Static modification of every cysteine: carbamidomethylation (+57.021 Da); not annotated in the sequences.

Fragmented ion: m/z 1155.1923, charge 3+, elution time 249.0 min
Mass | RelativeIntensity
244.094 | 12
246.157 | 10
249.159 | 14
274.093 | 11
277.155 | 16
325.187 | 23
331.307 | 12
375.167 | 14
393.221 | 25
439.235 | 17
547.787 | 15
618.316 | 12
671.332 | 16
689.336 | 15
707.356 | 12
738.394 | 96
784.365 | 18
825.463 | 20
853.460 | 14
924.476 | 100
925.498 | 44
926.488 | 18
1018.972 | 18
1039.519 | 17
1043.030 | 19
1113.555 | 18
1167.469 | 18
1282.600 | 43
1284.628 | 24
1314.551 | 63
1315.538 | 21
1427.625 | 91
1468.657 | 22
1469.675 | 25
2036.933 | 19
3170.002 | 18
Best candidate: FGFHTVTCCGFIPQVNEWQDDWPTFFAR picked at isotope +1 (60%); alternatively FGFHTVTCCGFIPQVN[+0.9840]EWQDDWPTFFAR (15%); alternatively FGFHTVTCCGFIPQ[+0.9840]VNEWQDDWPTFFAR (10%)
Organism: Homo sapiens
What each peak is for the first candidate:
* 924.476 = y7
* 738.394 = y6
* 1427.625 = b12
* 1314.551 = b11
* 1282.600 = y10
* 393.221 = y3
* 325.187 = int. PQV
* 1468.657 = y11
* 1167.469 = b10
* 1039.519 = y8
* 671.332 = b6-H2O
* 689.336 = b6
* 244.094 = int. NE
* 246.157 = y2

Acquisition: Derived from Homo sapiens. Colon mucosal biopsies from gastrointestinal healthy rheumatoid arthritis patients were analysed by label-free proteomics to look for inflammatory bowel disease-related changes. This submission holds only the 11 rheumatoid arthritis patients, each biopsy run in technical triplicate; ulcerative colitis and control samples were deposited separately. Sample conditions: material: colon mucosa biopsy; clinical group: rheumatoid arthritis, gastrointestinal healthy; method: label-free LC-MS/MS, Q Exactive Plus, positive DDA. Protein cleavage by trypsin. Fragmentation = HCD.